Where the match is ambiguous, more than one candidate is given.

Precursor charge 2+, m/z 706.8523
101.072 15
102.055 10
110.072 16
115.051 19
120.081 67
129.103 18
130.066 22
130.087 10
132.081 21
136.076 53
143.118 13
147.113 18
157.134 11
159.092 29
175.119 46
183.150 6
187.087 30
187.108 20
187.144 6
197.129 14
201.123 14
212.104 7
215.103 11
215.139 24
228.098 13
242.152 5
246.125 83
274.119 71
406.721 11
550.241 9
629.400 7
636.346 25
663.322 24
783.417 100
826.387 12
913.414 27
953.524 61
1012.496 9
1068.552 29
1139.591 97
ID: SWADGIFSNIFR - 0.99
PTMs: none
Chemical formula: C66H93N17O18
Calculated monoisotopic mass: 1411.6884 Da
Backbone bonds with an ion: 6 of 11
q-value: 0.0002
Source protein: Dynein heavy chain, putative (Tb04.5E12.710, Q580B5)
Residues: 2083-2094
Protein's organism: Trypanosoma brucei
Precursor neutral mass: 1411.690 Da
Explained peaks: y1 = 175.12, y5 = 636.35, y6 = 783.42, y8 = 953.52, y9 = 1068.55, y10 = 1139.59, b2 = 274.12, a2 = 246.13, F immonium = 120.08, W immonium = 159.09

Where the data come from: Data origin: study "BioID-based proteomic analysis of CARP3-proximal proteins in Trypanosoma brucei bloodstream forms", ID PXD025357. The sample was obtained from Trypanosoma brucei. The peptides result from digestion with trypsin. The mass spectrometer was Q Exactive. The software merged each recognised isotope cluster into one peak at charge 1.